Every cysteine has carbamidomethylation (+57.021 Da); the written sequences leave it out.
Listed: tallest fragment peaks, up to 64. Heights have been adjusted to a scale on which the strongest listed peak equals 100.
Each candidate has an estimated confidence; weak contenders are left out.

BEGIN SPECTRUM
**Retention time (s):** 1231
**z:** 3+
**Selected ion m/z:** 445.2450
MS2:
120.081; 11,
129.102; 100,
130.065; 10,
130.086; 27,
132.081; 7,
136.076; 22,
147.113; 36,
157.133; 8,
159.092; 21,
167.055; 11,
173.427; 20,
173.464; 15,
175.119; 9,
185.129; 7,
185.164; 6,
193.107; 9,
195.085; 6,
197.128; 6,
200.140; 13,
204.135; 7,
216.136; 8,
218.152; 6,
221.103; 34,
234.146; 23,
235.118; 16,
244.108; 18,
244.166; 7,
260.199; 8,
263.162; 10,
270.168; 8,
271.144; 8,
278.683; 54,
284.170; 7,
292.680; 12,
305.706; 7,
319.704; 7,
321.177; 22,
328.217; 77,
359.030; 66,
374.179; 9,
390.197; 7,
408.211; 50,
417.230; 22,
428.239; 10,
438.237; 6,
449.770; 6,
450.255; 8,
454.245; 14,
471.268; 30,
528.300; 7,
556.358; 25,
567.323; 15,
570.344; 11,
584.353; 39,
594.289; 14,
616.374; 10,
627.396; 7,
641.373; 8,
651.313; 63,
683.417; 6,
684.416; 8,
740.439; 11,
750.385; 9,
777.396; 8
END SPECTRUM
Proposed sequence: KRGELVGWSSSK
Certainty: very high, 99%
Modified residues: none; Calculated monoisotopic mass: 1332.7150 Da; Precursor mass error: -1.4 ppm; Intensity explained: 47%; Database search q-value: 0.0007; Protein match: R-phenyllactate dehydratase, medium subunit (fldB, D5RC20); Position in protein: 42-53; Taxon: Fusobacterium nucleatum; Observed mass: 1332.713 Da; Order not shown by the fragments: K1-E4
Matched peaks: 129.102 is y1-H2O, 130.086 is y1-NH3, 147.113 is y1, 159.092 is imm(W), 216.136 is y2-H2O, 234.146 is y2, 284.170 is b5-NH3++, 292.680 is b5++, 321.177 is y3, 390.197 is y4-H2O, 408.211 is y4, 454.245 is b4-NH3, 471.268 is b4, 556.358 is a5, 567.323 is b5-NH3, 584.353 is b5, 594.289 is y5, 651.313 is y6, 683.417 is b6, 740.439 is b7, 750.385 is y7

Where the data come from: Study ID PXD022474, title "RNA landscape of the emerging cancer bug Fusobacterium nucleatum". The sample under study is from Fusobacterium nucleatum subsp. nucleatum ATCC 23726. Sample conditions: strain: ATCC 23726. Peptides were generated by digestion with trypsin. Mass spectrometer: Orbitrap Fusion. Fragmentation method: HCD.